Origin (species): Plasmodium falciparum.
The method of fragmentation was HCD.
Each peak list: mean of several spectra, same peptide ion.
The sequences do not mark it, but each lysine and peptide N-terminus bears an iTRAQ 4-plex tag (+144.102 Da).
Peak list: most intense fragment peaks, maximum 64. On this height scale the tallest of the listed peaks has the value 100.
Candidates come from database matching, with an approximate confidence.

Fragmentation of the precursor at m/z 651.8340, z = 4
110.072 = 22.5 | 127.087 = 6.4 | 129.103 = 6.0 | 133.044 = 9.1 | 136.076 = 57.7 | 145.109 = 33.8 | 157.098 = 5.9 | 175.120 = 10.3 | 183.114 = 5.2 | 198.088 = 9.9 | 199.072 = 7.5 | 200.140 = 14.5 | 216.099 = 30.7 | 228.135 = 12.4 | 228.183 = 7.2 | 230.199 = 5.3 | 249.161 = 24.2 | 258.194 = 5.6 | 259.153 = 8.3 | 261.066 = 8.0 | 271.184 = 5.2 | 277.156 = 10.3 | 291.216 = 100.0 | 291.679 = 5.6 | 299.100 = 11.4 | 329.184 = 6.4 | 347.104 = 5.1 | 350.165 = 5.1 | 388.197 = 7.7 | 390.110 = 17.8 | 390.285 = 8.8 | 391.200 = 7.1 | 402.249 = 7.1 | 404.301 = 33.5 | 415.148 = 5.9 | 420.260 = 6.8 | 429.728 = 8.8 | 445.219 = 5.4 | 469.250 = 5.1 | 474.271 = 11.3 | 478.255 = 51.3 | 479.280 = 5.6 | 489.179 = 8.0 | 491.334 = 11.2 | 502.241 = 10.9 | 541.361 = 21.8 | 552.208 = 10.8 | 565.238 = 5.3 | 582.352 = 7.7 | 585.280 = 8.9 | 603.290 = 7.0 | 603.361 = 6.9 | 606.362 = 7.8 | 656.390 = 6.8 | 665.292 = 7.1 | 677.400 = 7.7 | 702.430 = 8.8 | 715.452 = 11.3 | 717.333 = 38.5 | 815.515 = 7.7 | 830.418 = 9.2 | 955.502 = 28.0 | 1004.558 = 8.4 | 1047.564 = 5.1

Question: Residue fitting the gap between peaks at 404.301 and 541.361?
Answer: Between the peaks lies a gap of 137.060, matching histidine (H), for which the residue mass is 137.059.

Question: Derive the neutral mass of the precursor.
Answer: With 1.00728 as the proton mass, (m/z − 1.00728) × 4 = 2603.307 Da.

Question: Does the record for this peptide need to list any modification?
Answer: No, there is none to report.

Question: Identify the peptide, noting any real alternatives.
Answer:
1. NEGGTNLTNTNIYIPSDDHIK | 0.99

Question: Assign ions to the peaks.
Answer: 110.072: imm. H; 136.076: imm. Y; 145.109: tag ion; 198.088: int TN-H2O; 200.140: int NL-CO; 216.099: int TN; 228.135: int NL; 249.161: int IY-CO; 259.153: b1; 271.184: y3 2+; 277.156: int IY; 291.216: y1; 329.184: int TNL; 388.197: b2; 391.200: int NIY; 404.301: y2; 415.148: int PSDD; 429.728: y6 2+; 445.219: b3; 469.250: y7-H2O 2+; 478.255: y7 2+; 502.241: b4; 541.361: y3; 552.208: int PSDDH; 585.280: b5-H2O; 603.290: b5; 656.390: y4; 665.292: int PSDDHI; 717.333: b6; 830.418: b7; 955.502: y7

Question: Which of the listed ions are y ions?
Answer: y1, y2, y3, y4, y6 and y7.

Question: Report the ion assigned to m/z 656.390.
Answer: That's y4 at m/z 656.390, in other words the last 4 residues (DHIK), charge 1+.

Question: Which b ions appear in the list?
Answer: b1, b2, b3, b4, b5, b6 and b7.